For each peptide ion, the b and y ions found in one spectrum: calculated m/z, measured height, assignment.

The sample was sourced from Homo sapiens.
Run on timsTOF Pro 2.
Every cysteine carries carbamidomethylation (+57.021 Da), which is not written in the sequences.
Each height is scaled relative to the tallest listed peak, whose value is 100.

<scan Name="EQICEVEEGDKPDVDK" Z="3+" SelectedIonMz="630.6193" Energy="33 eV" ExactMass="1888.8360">
<mz>760.333 680.317 701.383 1002.474 816.875 873.431 573.288</mz>
<intensity>100 70 66 64 48 19 8</intensity>
<annotation>"y13++" "y12++" "y6" "y9" "y14++" "y8" "y5"</annotation>
</scan>

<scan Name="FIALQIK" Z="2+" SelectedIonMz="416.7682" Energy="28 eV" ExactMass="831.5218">
<mz>572.377 332.197 573.340 501.340 388.255 445.281 261.160</mz>
<intensity>100 71 69 68 67 65 47</intensity>
<annotation>"y5" "b3" "b5" "y4" "y3" "b4" "b2"</annotation>
</scan>

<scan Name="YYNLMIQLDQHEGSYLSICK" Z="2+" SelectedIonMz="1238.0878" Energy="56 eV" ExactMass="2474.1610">
<mz>420.228 554.261 441.177 1154.555 507.260 1548.715</mz>
<intensity>100 62 52 51 49 36</intensity>
<annotation>"y3" "b4" "b3" "b9" "y4" "b12"</annotation>
</scan>

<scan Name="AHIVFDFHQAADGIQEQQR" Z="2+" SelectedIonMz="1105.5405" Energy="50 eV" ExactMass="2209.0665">
<mz>303.178 683.351 688.337 322.187 830.420 568.324 1115.544 1642.757 1243.603 973.470 421.256 967.478</mz>
<intensity>100 74 71 59 48 46 43 40 38 38 33 21</intensity>
<annotation>"y2" "b6" "y5" "b3" "b7" "b5" "y10" "y14" "y11" "y8" "b4" "b8"</annotation>
</scan>

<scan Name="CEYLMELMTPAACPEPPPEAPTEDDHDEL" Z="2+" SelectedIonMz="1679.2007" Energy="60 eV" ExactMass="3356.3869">
<mz>513.230 453.144 1070.427 1171.483 1270.507 697.268 1070.436 1339.573 743.284 1570.641</mz>
<intensity>100 95 77 49 42 41 34 23 22 8</intensity>
<annotation>"y4" "b3" "y9" "b9" "y11" "b5" "b8" "b11" "y6" "b13"</annotation>
</scan>

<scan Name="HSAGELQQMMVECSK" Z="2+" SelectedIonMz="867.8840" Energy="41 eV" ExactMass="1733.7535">
<mz>622.286 1113.482 753.327 723.342 1012.426 523.218 595.283 482.199 1253.569 884.367 1140.485 982.441 1439.633 851.401</mz>
<intensity>100 92 84 81 81 77 77 76 58 47 47 46 40 37</intensity>
<annotation>"y5" "b10" "y6" "b7" "y8" "y4" "b6" "b5" "y10" "y7" "y9" "b9" "y12" "b8"</annotation>
</scan>

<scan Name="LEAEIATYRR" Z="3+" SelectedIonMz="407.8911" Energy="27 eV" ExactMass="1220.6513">
<mz>554.791 243.134 314.171 454.751 333.688 490.270 390.230 556.298 779.452 908.495 595.331 666.368 494.283</mz>
<intensity>100 66 65 60 53 52 50 33 33 32 27 25 21</intensity>
<annotation>"y9++" "b2" "b3" "y7++" "y5++" "y8++" "y6++" "b5" "y6" "y7" "y4" "y5" "y3"</annotation>
</scan>

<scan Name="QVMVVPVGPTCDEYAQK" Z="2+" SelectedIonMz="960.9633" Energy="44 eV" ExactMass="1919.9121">
<mz>557.312 458.243 753.433 275.171 228.134 810.454 1562.752 654.364 913.372 1111.472 359.175 753.341 1364.615 1168.494 1463.683 1267.562 638.314 509.272 1168.585 1575.718</mz>
<intensity>100 61 24 18 17 16 14 13 13 12 12 11 11 11 10 10 9 9 8 6</intensity>
<annotation>"b5" "b4" "b7" "y2" "b2" "b8" "y14" "b6" "y7" "y9" "b3" "y6" "y12" "y10" "y13" "y11" "y5" "y4" "b11" "b14"</annotation>
</scan>